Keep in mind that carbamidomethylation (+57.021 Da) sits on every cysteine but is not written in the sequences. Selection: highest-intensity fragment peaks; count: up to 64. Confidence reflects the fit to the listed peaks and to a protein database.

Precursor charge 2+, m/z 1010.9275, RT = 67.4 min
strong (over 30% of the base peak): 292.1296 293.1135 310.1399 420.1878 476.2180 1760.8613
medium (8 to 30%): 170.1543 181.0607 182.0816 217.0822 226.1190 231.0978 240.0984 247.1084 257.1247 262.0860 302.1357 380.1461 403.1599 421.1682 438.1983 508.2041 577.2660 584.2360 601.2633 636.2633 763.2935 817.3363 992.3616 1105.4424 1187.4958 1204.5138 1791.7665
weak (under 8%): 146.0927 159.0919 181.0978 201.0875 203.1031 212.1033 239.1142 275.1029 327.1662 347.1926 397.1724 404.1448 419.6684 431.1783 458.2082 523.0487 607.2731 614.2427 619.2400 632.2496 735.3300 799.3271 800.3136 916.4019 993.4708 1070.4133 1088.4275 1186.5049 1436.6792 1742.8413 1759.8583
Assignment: TEAESNMNDLVSEYQQY
Confidence: 0.99
Theoretical neutral mass: 2019.8368 Da | Explained intensity: 58% | Backbone bonds with an ion: 12 of 16 | Neutral mass: 2019.840 Da
Assigned peaks:
y1 182.0816
a2 203.1031
b2 231.0978
y2-18 292.1296
y2-17 293.1135
b3 302.1357
y2 310.1399
int SEY 380.1461
y3-18 420.1878
y3-17 421.1682
b4 431.1783
y3 438.1983
int SEYQ 508.2041
y4-17 584.2360
y4 601.2633
b6-18 614.2427
b6 632.2496
b7 763.2935
y6-18 799.3271
y6-17 800.3136
y6 817.3363
y7 916.4019
b9 992.3616
b10-17 1088.4275
b10 1105.4424
b11-18 1186.5049
b11-17 1187.4958
b11 1204.5138

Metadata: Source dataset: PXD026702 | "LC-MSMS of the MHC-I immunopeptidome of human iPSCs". Derived from Homo sapiens. Protease: none. Data acquired on Q Exactive HF.